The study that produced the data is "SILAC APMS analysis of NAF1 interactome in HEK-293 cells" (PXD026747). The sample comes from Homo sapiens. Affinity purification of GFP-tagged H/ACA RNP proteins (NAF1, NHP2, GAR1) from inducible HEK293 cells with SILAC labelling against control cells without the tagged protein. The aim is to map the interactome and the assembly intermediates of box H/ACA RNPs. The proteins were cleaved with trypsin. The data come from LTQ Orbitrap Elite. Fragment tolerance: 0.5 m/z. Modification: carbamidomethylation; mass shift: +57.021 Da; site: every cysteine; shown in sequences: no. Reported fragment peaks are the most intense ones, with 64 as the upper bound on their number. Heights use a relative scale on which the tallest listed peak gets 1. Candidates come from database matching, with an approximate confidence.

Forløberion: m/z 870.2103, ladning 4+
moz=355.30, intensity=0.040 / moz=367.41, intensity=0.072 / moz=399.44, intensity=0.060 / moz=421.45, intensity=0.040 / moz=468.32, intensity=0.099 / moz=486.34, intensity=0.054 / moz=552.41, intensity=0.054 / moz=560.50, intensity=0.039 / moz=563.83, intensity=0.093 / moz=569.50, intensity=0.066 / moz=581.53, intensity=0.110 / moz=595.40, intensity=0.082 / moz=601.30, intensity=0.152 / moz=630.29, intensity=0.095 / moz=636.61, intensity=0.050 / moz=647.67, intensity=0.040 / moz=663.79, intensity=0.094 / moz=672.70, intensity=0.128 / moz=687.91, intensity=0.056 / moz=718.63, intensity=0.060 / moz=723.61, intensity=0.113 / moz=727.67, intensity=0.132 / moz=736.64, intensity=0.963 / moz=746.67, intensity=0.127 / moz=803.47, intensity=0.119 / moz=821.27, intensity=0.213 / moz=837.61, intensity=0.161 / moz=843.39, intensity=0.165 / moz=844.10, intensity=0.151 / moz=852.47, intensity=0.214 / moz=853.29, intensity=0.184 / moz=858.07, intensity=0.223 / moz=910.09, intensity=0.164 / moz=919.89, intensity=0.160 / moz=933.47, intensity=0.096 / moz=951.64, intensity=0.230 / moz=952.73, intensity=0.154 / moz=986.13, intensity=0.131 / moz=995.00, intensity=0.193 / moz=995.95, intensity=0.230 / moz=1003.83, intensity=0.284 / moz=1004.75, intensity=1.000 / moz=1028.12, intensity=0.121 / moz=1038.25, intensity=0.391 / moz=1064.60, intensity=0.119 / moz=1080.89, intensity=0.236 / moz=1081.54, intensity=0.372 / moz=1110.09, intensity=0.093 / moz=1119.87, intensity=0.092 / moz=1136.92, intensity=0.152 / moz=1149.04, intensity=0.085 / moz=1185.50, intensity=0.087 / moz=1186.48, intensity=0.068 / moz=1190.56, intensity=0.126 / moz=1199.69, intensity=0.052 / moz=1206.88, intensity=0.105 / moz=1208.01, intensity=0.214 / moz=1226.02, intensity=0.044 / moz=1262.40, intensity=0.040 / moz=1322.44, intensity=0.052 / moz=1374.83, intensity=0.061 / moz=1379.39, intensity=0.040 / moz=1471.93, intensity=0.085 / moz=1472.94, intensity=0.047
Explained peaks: {"b6++": 355.30, "y3+": 367.41, "a5+": 552.41, "y5+": 595.40, "b12++": 672.70, "y13++": 687.91, "y6+": 723.61, "y14++": 736.64, "b13++": 746.67, "b24+++": 843.39, "b16++": 910.09, "y8-H2O+": 933.47, "y8+": 951.64, "y8+ M+1": 952.73, "b18-H2O++": 995.00, "b18++": 1003.83, "b29+++": 1038.25, "y9+": 1064.60, "b31+++ or y31-H2O+++": 1110.09, "b21++": 1136.92, "b23++": 1208.01, "y24++": 1262.40, "y13+": 1374.83, "y14+": 1471.93, "y14+ M+1": 1472.94}
Ranking: {"K[+4.0251]AEK[+4.0251]DEM[+15.9949]VGANFFLTLSTPPAAALDLQEVESK[+4.0251]": "99%"}
Formula: C153H233[2H]12N37O52S
Calculated mass: 3476.8138 Da
Error: -0.5 ppm
Bond coverage: 13 of 31
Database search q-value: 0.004
Species: Homo sapiens
Measured neutral mass: 3476.812 Da